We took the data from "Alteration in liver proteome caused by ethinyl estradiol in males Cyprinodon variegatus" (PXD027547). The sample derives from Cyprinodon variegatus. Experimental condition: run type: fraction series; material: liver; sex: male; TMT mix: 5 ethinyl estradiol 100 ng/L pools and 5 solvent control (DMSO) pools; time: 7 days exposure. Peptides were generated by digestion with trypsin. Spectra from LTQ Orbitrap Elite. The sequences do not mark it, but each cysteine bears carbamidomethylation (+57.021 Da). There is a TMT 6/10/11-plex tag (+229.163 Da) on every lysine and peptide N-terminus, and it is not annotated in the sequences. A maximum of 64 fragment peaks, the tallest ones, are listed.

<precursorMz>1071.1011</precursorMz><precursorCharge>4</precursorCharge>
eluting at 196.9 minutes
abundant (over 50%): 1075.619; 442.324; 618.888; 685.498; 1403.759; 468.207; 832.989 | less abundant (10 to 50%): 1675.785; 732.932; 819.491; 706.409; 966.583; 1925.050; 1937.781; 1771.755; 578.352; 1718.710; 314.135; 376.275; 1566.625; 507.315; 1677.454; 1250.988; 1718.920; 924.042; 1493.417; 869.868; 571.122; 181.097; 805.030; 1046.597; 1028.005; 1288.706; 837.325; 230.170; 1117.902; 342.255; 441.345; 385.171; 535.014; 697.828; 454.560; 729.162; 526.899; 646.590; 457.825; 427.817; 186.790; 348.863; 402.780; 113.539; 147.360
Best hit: LVPNPEKPMISLSIGDPTVFGNLPTDATVLQAMK, 0.90
PTMs: only the fixed ones; Monoisotopic mass: 4280.3773 Da; Precursor mass error: -0.5 ppm; Protein match: Tyrosine aminotransferase (A0A3Q2DFZ2); Position in protein: 79-112; Order not fixed by the main ion series: L1-V2, P3-K7, P8-M9, I10-S11, L12-D16, P17-L23, P24-V29
Assigned peaks: 376.275 [y1]; 507.315 [y2]; 578.352 [y3]; 706.409 [y4]; 819.491 [y5]; 1403.759 [y11]; 442.324 [b2]; 618.888 [b7(2+)]; 732.932 [b9(2+)]; 832.989 [b11(2+)]; 1075.619 [b16(2+)]; 1288.706 [y10-H2O]; 924.042 [b13-H2O(2+)]; 314.135 [int(DPT)]; 385.171 [int(PTDA)]; 230.170 [whole tag]